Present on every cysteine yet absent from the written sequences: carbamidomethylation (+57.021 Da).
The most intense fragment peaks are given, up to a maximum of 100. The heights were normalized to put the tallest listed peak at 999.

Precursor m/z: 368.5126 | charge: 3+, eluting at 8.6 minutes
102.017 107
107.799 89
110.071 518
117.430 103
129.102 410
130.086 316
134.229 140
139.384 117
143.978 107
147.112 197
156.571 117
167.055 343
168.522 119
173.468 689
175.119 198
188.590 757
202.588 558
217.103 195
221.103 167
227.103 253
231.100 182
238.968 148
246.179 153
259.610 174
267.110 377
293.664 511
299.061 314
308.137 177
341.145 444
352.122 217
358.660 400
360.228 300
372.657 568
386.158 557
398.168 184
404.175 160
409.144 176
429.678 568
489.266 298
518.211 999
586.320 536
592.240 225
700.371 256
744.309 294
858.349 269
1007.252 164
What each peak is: 110.071 is immonium H; 129.102 is y1-H2O; 130.086 is y1-NH3; 147.112 is y1; 202.588 is b3++; 227.103 is PE internal; 231.100 is b4++; 246.179 is y2; 259.610 is b5++; 267.110 is b2; 293.664 is y5++; 308.137 is b6++; 341.145 is PEN internal; 360.228 is y3; 372.657 is b7++; 386.158 is b3-H2O; 398.168 is GPEN internal; 404.175 is b3; 429.678 is b8++; 489.266 is y4; 518.211 is b5; 586.320 is y5; 700.371 is y7; 744.309 is b7; 858.349 is b8
Best candidate: HEHGGPENVK, 99%
Modifications: none
Chemical formula: C46H70N16O16
Matched intensity: 65%
Bond coverage: 8 of 9
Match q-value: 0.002
Species: Schizosaccharomyces japonicus
Cleavage: one end was not made by the enzyme

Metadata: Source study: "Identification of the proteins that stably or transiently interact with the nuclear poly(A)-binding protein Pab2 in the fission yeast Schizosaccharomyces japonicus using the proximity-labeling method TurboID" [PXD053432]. The sample is from Schizosaccharomyces japonicus. Conditions of this sample: material: vegetative cells; genotype: parental strain (untagged); treatment: no bait (parental control); extract: streptavidin enrichment of biotinylated proteins. Cleavage enzyme: trypsin. Tandem mass spectra were obtained on Orbitrap Fusion by means of HCD fragmentation.